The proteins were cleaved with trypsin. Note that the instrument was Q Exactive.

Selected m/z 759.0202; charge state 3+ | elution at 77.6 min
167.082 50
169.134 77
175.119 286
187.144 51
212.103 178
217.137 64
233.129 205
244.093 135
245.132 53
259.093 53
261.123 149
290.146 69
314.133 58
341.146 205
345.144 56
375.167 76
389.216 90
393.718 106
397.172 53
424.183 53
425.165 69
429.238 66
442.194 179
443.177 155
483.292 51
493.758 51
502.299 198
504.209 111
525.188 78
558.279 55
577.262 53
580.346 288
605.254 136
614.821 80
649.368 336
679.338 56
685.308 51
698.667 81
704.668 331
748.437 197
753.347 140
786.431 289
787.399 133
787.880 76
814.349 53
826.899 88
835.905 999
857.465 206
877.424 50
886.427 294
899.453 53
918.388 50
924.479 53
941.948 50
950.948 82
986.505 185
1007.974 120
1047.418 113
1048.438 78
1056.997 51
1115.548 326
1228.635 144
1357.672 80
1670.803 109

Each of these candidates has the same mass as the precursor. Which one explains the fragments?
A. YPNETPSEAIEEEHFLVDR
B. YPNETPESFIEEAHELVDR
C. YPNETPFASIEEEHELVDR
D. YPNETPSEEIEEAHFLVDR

The answer is D, YPNETPSEEIEEAHFLVDR.

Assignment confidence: 0.99
Peak labels: 835.905 -> y14 2+, 649.368 -> y5, 704.668 -> y18 3+, 1115.548 -> y9, 886.427 -> y15 2+, 786.431 -> y6, 175.119 -> y1, 857.465 -> y7, 341.146 -> internal PNE, 233.129 -> a2, 502.299 -> y4, 986.505 -> y8, 442.194 -> internal PNET, 212.103 -> internal PN, 443.177 -> internal PSEE, 261.123 -> b2, 1228.635 -> y10, 753.347 -> prec-NH3 3+, 605.254 -> b5, 244.093 -> internal NE, 1007.974 -> y17 2+, 1047.418 -> b9, 504.209 -> b4, 1670.803 -> y14, 393.718 -> y6 2+, 389.216 -> y3, 826.899 -> y14-H2O 2+, 950.948 -> y16 2+, 614.821 -> y10 2+, 1357.672 -> y11, 375.167 -> b3, 290.146 -> y2, 429.238 -> y7 2+, 314.133 -> internal PSE, 679.338 -> y11 2+, 345.144 -> internal NET, 558.279 -> y9 2+, 259.093 -> internal EE, 577.262 -> a5, 493.758 -> y8 2+, 685.308 -> internal PSEEIE, 877.424 -> y15-H2O 2+, 918.388 -> b8, 941.948 -> y16-H2O 2+